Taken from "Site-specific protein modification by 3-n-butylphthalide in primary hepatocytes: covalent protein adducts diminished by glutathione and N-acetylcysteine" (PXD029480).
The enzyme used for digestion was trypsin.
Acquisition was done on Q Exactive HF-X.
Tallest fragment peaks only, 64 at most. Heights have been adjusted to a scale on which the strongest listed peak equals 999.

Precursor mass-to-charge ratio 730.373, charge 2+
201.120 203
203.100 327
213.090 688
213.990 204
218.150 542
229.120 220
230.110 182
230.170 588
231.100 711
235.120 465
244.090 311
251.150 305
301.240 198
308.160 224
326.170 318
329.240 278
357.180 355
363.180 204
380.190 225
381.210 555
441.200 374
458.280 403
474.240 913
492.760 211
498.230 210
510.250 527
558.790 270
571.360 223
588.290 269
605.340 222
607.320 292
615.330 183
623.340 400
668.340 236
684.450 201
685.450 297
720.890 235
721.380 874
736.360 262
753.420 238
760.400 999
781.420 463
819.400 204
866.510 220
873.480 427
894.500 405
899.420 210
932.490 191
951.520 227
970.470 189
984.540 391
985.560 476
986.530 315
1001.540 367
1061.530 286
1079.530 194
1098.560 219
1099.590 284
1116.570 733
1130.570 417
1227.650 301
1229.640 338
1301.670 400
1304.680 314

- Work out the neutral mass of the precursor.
  Evaluating 2 × (m/z − 1.00728) gives 1458.731 Da.

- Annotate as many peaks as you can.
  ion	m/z
y2	218.150
y3	381.210
y4	510.250
y5	623.340
y6	760.400
y7	873.480
y8	1001.540
y9	1116.570
y9^2	558.790
y10	1229.640
y10^2	615.330
b2	231.100
b9	1079.530
y2-NH3	201.120
y5-H2O	605.340
y8-NH3^2	492.760
y9-H2O	1098.560
b2-H2O	213.090
b3-H2O	326.170
b4-H2O	441.200
b7-H2O	819.400
b8-H2O	932.490
b9-H2O	1061.530
a2	203.100
prec-H2O^2	721.380
internal ID	229.120
internal LH	251.150
internal IDQ	357.180
internal HLE	380.190

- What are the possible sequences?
  ETIDQLHLEYAK
P(correct): 99%